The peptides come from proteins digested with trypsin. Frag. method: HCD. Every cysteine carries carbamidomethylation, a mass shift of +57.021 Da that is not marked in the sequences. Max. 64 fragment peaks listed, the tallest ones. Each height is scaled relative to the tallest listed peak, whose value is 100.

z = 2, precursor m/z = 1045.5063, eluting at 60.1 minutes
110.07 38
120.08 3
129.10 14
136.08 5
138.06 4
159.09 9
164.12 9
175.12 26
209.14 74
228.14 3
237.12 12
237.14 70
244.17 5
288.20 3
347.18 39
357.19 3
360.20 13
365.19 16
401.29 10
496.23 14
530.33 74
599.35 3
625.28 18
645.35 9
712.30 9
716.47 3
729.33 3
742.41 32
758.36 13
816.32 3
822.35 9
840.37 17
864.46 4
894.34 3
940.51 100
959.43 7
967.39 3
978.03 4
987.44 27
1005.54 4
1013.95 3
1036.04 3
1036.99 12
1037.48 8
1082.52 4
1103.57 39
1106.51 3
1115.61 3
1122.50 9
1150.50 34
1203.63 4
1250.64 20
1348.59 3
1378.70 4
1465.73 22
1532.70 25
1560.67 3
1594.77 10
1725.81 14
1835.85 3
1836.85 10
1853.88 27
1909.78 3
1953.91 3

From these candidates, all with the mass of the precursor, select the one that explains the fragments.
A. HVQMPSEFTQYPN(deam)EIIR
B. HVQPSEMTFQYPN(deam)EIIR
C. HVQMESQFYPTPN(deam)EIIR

The peptide is HVQMESQFYPTPN(deam)EIIR (C). b and y ion matches: 14 for A, 12 for B and 24 for C.

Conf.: 0.99
Peak annotations:
ion	m/z
imm(H)	110.07
imm(F)	120.08
imm(Y)	136.08
y1	175.12
a2	209.14
internal-VQ	228.14
b2	237.14
y2	288.20
b3-H2O	347.18
b3	365.19
y3	401.29
b4	496.23
y4	530.33
b5	625.28
y5	645.35
b6	712.30
y6	742.41
b7-H2O	822.35
b7	840.37
y8	940.51
b8	987.44
p-NH3^2	1036.99
y9	1103.57
a9	1122.50
b9	1150.50
y10	1250.64
b11	1348.59
y11	1378.70
y12	1465.73
b13	1560.67
y13	1594.77
y14	1725.81
y15-H2O	1835.85
y15-NH3	1836.85
y15	1853.88